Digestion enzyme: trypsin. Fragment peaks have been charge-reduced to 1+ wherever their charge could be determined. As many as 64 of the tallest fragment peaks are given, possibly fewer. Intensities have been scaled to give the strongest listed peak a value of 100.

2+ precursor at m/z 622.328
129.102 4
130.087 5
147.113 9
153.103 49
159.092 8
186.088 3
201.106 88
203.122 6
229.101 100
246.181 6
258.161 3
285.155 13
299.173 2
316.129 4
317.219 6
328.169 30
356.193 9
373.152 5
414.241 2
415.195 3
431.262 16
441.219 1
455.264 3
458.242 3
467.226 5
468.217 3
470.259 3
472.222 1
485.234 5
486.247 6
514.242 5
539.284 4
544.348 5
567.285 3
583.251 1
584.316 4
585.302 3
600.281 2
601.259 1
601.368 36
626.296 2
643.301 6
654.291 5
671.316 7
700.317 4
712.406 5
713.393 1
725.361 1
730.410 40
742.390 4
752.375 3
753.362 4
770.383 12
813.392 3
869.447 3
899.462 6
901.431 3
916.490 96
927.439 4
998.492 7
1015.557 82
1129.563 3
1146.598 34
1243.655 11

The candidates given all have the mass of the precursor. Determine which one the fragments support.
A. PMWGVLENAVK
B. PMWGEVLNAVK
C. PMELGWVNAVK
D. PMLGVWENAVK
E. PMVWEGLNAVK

E, which is PMVWEGLNAVK. b and y ions with a match: 10 for A, 12 for B, 10 for C, 10 for D and 15 for E.

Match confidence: firm
Ions assigned:
ion	m/z
y1-H2O	129.102
y1-NH3	130.087
y1	147.113
imm. W	159.092
internal NA	186.088
a2	201.106
b2	229.101
y2	246.181
internal GLN	285.155
internal LNA	299.173
internal WE	316.129
y3	317.219
b3	328.169
internal GLNA	356.193
internal WEG	373.152
internal VWE	415.195
y4	431.262
internal VWEG	472.222
y5	544.348
y6	601.368
b6	700.317
y7-H2O	712.406
y7	730.410
b7	813.392
y8-NH3	899.462
y8	916.490
b8	927.439
y9	1015.557
y10-NH3	1129.563
y10	1146.598
precursor	1243.655